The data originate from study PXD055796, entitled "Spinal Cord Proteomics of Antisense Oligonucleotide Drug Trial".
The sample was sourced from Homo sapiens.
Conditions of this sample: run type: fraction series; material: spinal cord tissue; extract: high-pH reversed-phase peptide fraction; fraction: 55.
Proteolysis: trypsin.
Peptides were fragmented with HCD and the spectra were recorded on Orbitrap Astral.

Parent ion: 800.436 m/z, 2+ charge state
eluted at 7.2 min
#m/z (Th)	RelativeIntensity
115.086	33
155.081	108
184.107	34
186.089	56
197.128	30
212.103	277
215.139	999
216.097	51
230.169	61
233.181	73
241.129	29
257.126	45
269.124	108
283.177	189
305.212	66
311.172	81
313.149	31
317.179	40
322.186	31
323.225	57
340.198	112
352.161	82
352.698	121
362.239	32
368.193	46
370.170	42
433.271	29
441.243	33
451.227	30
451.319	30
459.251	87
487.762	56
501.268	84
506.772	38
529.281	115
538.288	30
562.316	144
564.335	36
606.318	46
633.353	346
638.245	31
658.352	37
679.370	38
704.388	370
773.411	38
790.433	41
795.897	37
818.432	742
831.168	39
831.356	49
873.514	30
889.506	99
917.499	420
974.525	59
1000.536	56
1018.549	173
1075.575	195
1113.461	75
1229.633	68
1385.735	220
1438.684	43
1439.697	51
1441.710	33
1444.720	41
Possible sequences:
#1 (tmtpro)-GAEAANVTGPGGVPV - 99%
Modified residues: a TMTpro tag on the N-terminus | Formula: C63[13C]7H115N17[15N]2O23 | Share of listed intensity explained: 68% | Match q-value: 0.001 | From protein: Y-box-binding protein 1 (YBX1, P67809) | Specificity: one end was not made by the enzyme
Matched peaks: 215.139: y2, 362.239: b1, 433.271: b2, 562.316: b3, 633.353: b4, 704.388: b5, 818.432: b6, 917.499: b7, 1018.549: b8, 1075.575: b9, 1229.633: b11, 1385.735: b13, 197.128: y2-H2O, 1000.536: b8-H2O, 790.433: a6, 889.506: a7, 155.081: int GP, 186.089: int AN, 212.103: int GPG, 257.126: int AAN, 269.124: int GPGG, 311.172: int PGGV, 313.149: int TGPG, 305.212: tag ion